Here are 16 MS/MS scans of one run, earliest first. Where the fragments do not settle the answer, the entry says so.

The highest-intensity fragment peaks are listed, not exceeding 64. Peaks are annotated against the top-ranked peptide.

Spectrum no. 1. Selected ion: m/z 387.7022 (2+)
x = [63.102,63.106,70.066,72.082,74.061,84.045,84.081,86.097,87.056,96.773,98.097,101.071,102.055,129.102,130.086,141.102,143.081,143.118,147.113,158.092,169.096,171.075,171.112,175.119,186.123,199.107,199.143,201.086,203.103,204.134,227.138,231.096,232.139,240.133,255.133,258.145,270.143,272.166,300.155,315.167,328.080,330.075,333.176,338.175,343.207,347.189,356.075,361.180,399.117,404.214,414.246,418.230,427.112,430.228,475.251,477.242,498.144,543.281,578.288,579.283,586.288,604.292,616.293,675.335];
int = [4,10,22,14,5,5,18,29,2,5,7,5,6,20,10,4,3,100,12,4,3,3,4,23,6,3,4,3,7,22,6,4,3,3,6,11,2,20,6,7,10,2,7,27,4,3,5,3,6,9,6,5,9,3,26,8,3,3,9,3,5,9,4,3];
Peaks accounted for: 147.113: y(1), 333.176: y(3), 404.214: y(4), 475.251: y(5), 300.155: b(2), 129.102: y(1)-H2O, 130.086: y(1)-NH3, 315.167: y(3)-H2O, 84.045: immonium E-H2O, 84.081: immonium K-NH3, 86.097: immonium L/I, 102.055: immonium E
Hits: {"[+57.0215]-ELAADAK": 0.70, "another sequence or form": 0.30}

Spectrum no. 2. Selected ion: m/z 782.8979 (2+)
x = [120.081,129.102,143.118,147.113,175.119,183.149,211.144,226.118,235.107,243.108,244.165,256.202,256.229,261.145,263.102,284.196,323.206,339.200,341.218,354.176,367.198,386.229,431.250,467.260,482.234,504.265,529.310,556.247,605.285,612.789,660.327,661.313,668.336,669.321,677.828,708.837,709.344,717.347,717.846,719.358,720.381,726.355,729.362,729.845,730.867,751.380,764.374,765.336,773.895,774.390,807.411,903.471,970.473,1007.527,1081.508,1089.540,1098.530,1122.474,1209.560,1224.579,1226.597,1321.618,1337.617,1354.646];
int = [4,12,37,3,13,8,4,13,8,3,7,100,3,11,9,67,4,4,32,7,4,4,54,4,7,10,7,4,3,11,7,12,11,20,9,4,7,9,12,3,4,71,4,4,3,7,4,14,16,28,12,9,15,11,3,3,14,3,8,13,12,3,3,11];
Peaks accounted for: 147.113: y(1), 244.165: y(2), 341.218: y(3), 720.381: y(6), 807.411: y(7), 970.473: y(8), 1098.530: y(9), 1226.597: y(10), 1354.646: y(11), 677.828: y(11)++, 726.355: y(12)++, 211.144: b(2), 339.200: b(3), 467.260: b(4), 1224.579: b(10), 612.789: b(10)++, 1321.618: b(11), 661.313: b(11)++, 129.102: y(1)-H2O, 323.206: y(3)-H2O, 1081.508: y(9)-NH3, 1209.560: y(10)-NH3, 605.285: y(10)-NH3++, 1337.617: y(11)-NH3, 669.321: y(11)-NH3++, 717.347: y(12)-H2O++, 717.846: y(12)-NH3++, 183.149: a(2), 773.895: precursor-H2O++, 774.390: precursor-NH3++, 226.118: int(PQ), 354.176: int(PQQ), 482.234: int(PQQQ)
Hits: {"LPQQQYSGH[+57.0215]QPPK": 0.70, "another sequence or form": 0.30}

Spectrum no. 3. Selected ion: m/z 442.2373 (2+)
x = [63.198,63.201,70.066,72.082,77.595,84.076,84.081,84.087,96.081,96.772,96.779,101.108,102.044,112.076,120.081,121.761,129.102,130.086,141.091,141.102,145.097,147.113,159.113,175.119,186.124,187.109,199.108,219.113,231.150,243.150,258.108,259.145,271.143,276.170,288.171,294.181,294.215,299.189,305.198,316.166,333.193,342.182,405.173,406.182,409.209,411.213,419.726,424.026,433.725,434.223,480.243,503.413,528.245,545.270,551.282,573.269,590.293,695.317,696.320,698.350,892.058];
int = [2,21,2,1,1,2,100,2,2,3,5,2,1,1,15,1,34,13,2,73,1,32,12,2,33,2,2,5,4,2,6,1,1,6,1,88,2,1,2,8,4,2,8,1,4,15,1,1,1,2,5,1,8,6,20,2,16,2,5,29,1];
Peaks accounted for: 147.113: y(1), 294.181: y(2), 409.209: y(3), 480.243: y(4), 551.282: y(5), 698.350: y(6), 186.124: b(1), 333.193: b(2), 590.293: b(5), 129.102: y(1)-H2O, 130.086: y(1)-NH3, 276.170: y(2)-H2O, 316.166: b(2)-NH3, 573.269: b(5)-NH3, 305.198: a(2), 433.725: precursor-NH3++, 219.113: int(FA), 258.108: int(AAD), 405.173: int(FAAD), 84.081: immonium K-NH3, 101.108: immonium K, 120.081: immonium F
Hits: {"[+57.0215]-KFAADFK": 0.75, "K[+57.0215]FAADFK": 0.15}
Localization is not certain.

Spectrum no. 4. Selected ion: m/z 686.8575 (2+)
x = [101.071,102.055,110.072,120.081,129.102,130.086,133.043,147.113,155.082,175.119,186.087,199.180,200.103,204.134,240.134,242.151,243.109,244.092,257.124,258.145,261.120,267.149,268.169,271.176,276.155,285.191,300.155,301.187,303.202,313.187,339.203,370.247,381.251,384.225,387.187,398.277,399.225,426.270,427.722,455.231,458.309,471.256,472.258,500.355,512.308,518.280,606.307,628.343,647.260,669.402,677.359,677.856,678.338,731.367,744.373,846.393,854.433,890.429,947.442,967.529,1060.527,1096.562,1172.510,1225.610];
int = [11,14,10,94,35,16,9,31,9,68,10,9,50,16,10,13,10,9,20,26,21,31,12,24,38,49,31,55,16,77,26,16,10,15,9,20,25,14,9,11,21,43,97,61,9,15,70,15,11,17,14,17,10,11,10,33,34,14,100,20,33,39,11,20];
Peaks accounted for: 147.113: y(1), 276.155: y(2), 518.280: y(4), 744.373: y(6), 628.343: b(6), 854.433: b(8), 427.722: b(8)++, 967.529: b(9), 1096.562: b(10), 1225.610: b(11), 129.102: y(1)-H2O, 130.086: y(1)-NH3, 258.145: y(2)-H2O, 387.187: y(3)-H2O, 677.359: precursor-H2O++, 677.856: precursor-NH3++, 102.055: immonium E
Hits: {"ALRGETPELEEK at M+1": 0.70, "another sequence or form": 0.30}

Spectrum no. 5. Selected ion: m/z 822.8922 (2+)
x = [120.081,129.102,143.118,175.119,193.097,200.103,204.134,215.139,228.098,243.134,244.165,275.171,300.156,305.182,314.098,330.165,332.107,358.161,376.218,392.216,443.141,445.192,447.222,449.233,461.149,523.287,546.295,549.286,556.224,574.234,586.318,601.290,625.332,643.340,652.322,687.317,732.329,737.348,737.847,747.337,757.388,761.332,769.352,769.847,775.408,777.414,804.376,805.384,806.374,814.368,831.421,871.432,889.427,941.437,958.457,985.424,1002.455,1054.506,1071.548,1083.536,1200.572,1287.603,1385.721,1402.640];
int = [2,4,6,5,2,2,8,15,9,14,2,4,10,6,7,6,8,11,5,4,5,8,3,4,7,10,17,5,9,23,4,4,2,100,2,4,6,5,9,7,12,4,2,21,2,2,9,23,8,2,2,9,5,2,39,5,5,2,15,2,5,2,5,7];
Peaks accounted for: nothing assigned
Hits: not identified

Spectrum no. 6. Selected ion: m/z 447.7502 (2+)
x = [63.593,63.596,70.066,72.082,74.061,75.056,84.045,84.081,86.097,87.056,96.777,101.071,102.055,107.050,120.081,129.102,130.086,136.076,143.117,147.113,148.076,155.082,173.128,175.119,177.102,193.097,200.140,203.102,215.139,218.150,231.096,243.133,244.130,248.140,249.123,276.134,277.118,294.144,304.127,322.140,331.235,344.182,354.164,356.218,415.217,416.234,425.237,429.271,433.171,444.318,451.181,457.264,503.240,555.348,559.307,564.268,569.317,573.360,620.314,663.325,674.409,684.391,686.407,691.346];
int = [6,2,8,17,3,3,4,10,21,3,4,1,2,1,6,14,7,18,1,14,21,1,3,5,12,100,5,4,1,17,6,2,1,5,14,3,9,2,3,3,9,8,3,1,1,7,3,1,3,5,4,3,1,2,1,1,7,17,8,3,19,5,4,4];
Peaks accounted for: 147.113: y(1), 218.150: y(2), 331.235: y(3), 444.318: y(4), 573.360: y(5), 674.409: y(6), 322.140: b(2), 451.181: b(3), 564.268: b(4), 129.102: y(1)-H2O, 130.086: y(1)-NH3, 200.140: y(2)-H2O, 555.348: y(5)-H2O, 304.127: b(2)-H2O, 433.171: b(3)-H2O, 193.097: a(1), 294.144: a(2), 203.102: int(TE-CO), 215.139: int(EI-CO), 231.096: int(TE), 243.133: int(EI), 344.182: int(TEI), 356.218: int(EII), 457.264: int(TEII), 74.061: immonium T, 84.045: immonium E-H2O, 84.081: immonium K-NH3, 86.097: immonium L/I, 102.055: immonium E, 136.076: immonium Y
Hits: {"[+57.0215]-YTEIIAK": 0.85, "another sequence or form": 0.15}
Molecular formula: C41H67N9O13 | Order taken from the database: none

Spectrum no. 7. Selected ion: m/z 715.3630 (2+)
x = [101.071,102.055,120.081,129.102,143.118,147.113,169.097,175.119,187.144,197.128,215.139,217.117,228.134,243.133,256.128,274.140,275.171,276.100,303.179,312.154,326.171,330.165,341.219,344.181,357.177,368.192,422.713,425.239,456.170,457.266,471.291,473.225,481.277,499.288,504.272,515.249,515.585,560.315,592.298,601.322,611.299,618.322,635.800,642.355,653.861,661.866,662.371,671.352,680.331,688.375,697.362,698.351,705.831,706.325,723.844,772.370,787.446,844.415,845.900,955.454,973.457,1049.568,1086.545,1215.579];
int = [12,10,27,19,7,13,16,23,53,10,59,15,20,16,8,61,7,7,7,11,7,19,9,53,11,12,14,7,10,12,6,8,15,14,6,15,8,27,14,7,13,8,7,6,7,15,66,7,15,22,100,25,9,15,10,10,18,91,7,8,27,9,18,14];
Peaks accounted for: nothing assigned
Hits: no peptide assigned

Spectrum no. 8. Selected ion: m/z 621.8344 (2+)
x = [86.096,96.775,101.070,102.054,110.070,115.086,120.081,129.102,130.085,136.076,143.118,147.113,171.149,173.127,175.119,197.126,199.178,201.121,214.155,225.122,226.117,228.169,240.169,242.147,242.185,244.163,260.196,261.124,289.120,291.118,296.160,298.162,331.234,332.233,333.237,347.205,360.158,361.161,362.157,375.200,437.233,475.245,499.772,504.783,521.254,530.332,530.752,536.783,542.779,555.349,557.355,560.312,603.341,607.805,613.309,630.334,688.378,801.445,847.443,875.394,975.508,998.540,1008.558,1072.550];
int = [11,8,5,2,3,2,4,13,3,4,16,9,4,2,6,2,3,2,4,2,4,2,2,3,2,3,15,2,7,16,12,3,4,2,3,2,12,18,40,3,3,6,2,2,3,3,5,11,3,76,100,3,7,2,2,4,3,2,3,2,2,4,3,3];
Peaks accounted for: 175.119: y(1), 521.254: y(4), 847.443: y(7), 975.508: y(8), 1072.550: y(9), 536.783: y(9)++, 1008.558: y(9)-CH4SO, 504.783: y(9)-CH4SO++, 143.118: a(1), 240.169: a(2), 86.096: immonium L/I, 101.070: immonium Q
Hits: {"[+57.0215]-LPQNLVQAM[+15.9949]R": 0.40, "another sequence or form": 0.60}

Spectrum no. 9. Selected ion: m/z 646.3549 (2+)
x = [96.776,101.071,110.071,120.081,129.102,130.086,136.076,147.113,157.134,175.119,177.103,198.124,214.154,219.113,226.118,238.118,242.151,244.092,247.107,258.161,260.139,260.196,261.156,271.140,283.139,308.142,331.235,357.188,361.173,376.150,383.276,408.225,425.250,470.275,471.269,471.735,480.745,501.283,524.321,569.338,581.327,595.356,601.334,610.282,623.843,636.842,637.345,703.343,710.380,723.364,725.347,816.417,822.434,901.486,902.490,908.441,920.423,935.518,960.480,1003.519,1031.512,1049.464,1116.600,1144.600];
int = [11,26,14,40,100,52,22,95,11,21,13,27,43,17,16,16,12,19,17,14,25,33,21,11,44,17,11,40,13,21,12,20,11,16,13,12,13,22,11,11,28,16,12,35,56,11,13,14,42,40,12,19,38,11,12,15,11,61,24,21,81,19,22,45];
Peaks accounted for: 147.113: y(1), 260.196: y(2), 331.235: y(3), 581.327: y(5), 908.441: y(8), 383.276: b(3), 595.356: b(5), 710.380: b(6), 960.480: b(8), 480.745: b(8)++, 1031.512: b(9), 1144.600: b(10), 129.102: y(1)-H2O, 130.086: y(1)-NH3, 471.735: b(8)-H2O++, 1003.519: a(9), 1116.600: a(10), 636.842: precursor-H2O++, 637.345: precursor-NH3++, 136.076: immonium Y
Hits: {"LLRPDDYSALK at M+1": 0.99}
Molecular formula: C58H95N15O18 | Order taken from the database: L1-R3, P4-D5, Y7-S8

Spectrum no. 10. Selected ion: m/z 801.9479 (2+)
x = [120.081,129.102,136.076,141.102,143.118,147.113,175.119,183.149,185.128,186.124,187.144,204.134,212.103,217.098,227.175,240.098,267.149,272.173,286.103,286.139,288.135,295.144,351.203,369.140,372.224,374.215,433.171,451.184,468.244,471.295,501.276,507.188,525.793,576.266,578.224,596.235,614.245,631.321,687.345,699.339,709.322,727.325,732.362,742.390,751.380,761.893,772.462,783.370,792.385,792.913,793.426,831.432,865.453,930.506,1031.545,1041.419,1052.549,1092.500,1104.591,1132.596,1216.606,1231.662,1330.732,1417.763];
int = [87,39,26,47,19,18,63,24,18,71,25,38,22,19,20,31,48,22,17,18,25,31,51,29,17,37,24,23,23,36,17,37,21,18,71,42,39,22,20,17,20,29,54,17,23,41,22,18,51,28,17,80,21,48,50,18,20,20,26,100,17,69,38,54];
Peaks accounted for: 175.119: y(1), 374.215: y(4), 631.321: y(7), 732.362: y(8), 831.432: y(9), 930.506: y(10), 1031.545: y(11), 1132.596: y(12), 1231.662: y(13), 1330.732: y(14), 1417.763: y(15), 372.224: b(3), 471.295: b(4), 772.462: b(7), 793.426: precursor-NH3++
Hits: {"K[+57.0215]SVVTTVVTAADAAGR": 0.55, "[+57.0215]-KSVVTTVVTAADAAGR": 0.35}
Localization is not certain.

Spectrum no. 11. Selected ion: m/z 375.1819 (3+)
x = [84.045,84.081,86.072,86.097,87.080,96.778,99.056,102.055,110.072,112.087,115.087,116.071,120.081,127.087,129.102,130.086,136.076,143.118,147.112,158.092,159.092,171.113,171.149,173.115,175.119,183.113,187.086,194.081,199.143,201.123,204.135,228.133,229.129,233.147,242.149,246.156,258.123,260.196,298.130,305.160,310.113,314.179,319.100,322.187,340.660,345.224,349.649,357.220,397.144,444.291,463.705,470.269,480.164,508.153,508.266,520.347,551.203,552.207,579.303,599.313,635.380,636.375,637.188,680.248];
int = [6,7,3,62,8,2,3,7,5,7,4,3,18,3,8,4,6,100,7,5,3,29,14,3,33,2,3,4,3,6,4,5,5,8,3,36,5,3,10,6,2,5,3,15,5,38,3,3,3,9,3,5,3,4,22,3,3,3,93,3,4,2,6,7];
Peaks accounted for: 175.119: y(1), 246.156: y(2), 345.224: y(3), 173.115: y(3)++, 444.291: y(4), 199.143: b(2), 480.164: b(4), 551.203: b(5), 680.248: b(6), 158.092: y(1)-NH3, 229.129: y(2)-NH3, 314.179: y(6)-NH3++, 171.149: a(2), 84.045: immonium E-H2O, 86.097: immonium L/I, 102.055: immonium E, 112.087: immonium R-NH3
Hits: {"VVDLAEVVAR + an iron(III) ion in place of three protons (+52.911 Da) (site open)": 0.90}

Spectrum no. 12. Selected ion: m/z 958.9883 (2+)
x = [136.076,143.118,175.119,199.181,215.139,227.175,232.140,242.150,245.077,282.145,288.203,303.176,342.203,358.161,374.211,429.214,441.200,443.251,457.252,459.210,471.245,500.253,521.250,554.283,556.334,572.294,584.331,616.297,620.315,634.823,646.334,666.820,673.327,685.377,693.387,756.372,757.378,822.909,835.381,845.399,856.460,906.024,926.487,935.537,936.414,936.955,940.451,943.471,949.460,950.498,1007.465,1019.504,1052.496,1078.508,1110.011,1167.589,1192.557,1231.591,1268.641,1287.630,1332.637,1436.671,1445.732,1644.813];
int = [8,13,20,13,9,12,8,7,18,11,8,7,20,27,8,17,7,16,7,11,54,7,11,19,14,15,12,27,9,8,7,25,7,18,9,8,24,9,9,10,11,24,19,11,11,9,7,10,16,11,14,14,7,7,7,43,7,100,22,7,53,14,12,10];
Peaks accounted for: 175.119: y(1), 232.140: y(2), 303.176: y(3), 374.211: y(4), 521.250: y(5), 620.315: y(6), 757.378: y(7), 1019.504: y(9), 1231.591: y(11), 616.297: y(11)++, 1332.637: y(12), 666.820: y(12)++, 1445.732: y(13), 845.399: y(15)++, 227.175: b(2), 342.203: b(3), 471.245: b(4), 584.331: b(5), 685.377: b(6), 457.252: y(5)-CH4SO, 1167.589: y(11)-CH4SO, 1268.641: y(12)-CH4SO, 634.823: y(12)-CH4SO++, 199.181: a(2), 443.251: a(4), 556.334: a(5), 926.487: precursor-CH4SO++, 215.139: int(IT), 245.077: int(DE), 358.161: int(LDE), 459.210: int(DEIT), 136.076: immonium Y
Hits: {"LLDEITPDYVHVM[+15.9949]AAGR at M+1": 0.99}
Molecular formula: C84H134N22O27S | Order taken from the database: P7-D8, Y9-V10

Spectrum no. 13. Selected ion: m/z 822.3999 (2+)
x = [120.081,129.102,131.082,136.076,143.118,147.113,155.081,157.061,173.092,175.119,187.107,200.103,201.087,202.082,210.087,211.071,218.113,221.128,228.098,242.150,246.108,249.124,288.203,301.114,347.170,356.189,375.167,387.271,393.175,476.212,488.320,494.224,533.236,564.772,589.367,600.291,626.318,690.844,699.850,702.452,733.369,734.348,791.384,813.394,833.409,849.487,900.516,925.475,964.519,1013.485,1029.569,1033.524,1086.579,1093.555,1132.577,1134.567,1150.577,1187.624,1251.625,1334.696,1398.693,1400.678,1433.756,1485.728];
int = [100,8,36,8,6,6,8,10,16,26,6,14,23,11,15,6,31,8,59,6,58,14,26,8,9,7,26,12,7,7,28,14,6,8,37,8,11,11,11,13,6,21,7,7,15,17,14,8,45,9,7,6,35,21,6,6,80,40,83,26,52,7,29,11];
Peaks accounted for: 175.119: y(1), 288.203: y(2), 387.271: y(3), 488.320: y(4), 589.367: y(5), 702.452: y(6), 849.487: y(7), 964.519: y(8), 1093.555: y(9), 1150.577: y(10), 1251.625: y(11), 626.318: y(11)++, 1398.693: y(12), 699.850: y(12)++, 1485.728: y(13), 246.108: b(2), 393.175: b(3), 494.224: b(4), 900.516: y(8)-CH4SO, 1086.579: y(10)-CH4SO, 1132.577: y(10)-H2O, 1187.624: y(11)-CH4SO, 1334.696: y(12)-CH4SO, 690.844: y(12)-H2O++, 228.098: b(2)-H2O, 375.167: b(3)-H2O, 476.212: b(4)-H2O, 533.236: b(5)-H2O, 131.082: a(1), 218.113: a(2), 813.394: precursor-H2O++, 221.128: int(FT-CO), 249.124: int(FT), 120.081: immonium F
Hits: {"[+57.0215]-TSFTGEDM[+15.9949]LTTVLR": 0.75, "another sequence or form": 0.25}

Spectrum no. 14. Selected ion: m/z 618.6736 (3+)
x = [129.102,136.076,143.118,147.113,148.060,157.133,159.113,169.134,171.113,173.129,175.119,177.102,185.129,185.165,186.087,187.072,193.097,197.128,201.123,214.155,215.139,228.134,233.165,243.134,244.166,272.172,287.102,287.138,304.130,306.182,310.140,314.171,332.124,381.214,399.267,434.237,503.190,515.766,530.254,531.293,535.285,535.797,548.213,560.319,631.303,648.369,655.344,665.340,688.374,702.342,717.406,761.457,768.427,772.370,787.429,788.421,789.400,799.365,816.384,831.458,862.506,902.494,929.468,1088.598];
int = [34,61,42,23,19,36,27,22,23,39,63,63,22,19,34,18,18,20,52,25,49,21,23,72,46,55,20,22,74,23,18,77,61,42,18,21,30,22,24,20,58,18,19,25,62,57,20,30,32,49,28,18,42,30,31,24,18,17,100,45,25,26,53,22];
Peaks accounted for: 175.119: y(1), 272.172: y(2), 530.254: y(4), 631.303: y(5), 702.342: y(6), 816.384: y(7), 929.468: y(8), 243.134: b(2), 314.171: b(3), 799.365: y(7)-NH3, 215.139: a(2)
Hits: {"LEAIPSLTVINATEEPR at M+1": 0.99}
Molecular formula: C81H137N21O28 | Order taken from the database: L1-E2, I4-V9

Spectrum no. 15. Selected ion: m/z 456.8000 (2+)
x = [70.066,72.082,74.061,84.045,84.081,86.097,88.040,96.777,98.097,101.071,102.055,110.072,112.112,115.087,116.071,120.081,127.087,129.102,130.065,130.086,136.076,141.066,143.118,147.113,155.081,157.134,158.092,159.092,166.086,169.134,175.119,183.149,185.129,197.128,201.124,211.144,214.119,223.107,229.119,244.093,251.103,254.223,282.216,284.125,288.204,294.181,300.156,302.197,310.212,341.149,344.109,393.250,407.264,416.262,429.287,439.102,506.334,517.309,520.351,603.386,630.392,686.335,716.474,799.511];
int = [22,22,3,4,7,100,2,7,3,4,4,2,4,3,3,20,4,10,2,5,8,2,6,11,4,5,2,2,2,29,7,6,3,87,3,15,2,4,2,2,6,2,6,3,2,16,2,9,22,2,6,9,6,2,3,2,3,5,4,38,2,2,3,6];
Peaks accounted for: 147.113: y(1), 294.181: y(2), 393.250: y(3), 506.334: y(4), 603.386: y(5), 302.197: y(5)++, 716.474: y(6), 197.128: b(2), 310.212: b(3), 407.264: b(4), 520.351: b(5), 129.102: y(1)-H2O, 130.086: y(1)-NH3, 112.112: a(1), 169.134: a(2), 282.216: a(3), 183.149: int(IP-CO), 211.144: int(IP), 70.066: immonium P, 72.082: immonium V, 84.081: immonium K-NH3, 86.097: immonium L/I, 120.081: immonium F
Hits: {"[+26.0157]-LGIPLVFK": 0.75, "another sequence or form": 0.25}

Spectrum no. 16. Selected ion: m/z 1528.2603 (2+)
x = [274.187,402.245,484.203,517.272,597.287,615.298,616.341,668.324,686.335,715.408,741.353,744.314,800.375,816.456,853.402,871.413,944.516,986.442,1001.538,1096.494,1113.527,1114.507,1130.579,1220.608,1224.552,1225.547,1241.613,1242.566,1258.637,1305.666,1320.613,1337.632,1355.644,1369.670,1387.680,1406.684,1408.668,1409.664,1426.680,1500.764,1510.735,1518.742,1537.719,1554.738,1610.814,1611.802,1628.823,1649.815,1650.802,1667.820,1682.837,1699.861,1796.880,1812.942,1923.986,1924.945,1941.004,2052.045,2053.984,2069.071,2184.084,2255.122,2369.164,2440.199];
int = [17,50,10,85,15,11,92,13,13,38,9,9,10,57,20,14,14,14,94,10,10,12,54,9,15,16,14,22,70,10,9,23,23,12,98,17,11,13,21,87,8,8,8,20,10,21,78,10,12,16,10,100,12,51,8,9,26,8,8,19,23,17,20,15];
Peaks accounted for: 274.187: y(2), 402.245: y(3), 517.272: y(4), 616.341: y(5), 715.408: y(6), 816.456: y(7), 944.516: y(8), 1001.538: y(9), 1130.579: y(10), 1258.637: y(11), 1387.680: y(12), 1500.764: y(13), 1628.823: y(14), 1699.861: y(15), 1812.942: y(16), 1941.004: y(17), 2069.071: y(18), 2184.084: y(19), 2255.122: y(20), 2369.164: y(21), 2440.199: y(22), 1220.608: y(22)++, 1305.666: y(24)++, 1406.684: y(26)++, 615.298: b(6), 686.335: b(7), 800.375: b(8), 871.413: b(9), 986.442: b(10), 1114.507: b(11), 1242.566: b(12), 1355.644: b(13), 1426.680: b(14), 1554.738: b(15), 1667.820: b(16), 1796.880: b(17), 1241.613: y(11)-NH3, 1369.670: y(12)-H2O, 1610.814: y(14)-H2O, 1611.802: y(14)-NH3, 1682.837: y(15)-NH3, 1923.986: y(17)-NH3, 2052.045: y(18)-NH3, 484.203: b(5)-H2O, 597.287: b(6)-H2O, 668.324: b(7)-H2O, 853.402: b(9)-H2O, 1096.494: b(11)-H2O, 1224.552: b(12)-H2O, 1337.632: b(13)-H2O, 1408.668: b(14)-H2O, 1409.664: b(14)-NH3, 1537.719: b(15)-NH3, 1649.815: b(16)-H2O, 1650.802: b(16)-NH3, 1518.742: precursor-H2O++, 1225.547: b(12)-H2O isotope
Hits: {"EISN[+0.9840]GIANADQQLAQLEQEGQTVVDQVR at M+1": 0.90}
Molecular formula: C126H208N38O50 | Order taken from the database: E1-I2, S3-N4, G5-I6, V27-R28

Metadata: The sample: organism: Synechococcus; treatment: cyanophage infection. Proteins were proteolysed with trypsin. Instrument: Q Exactive, HCD.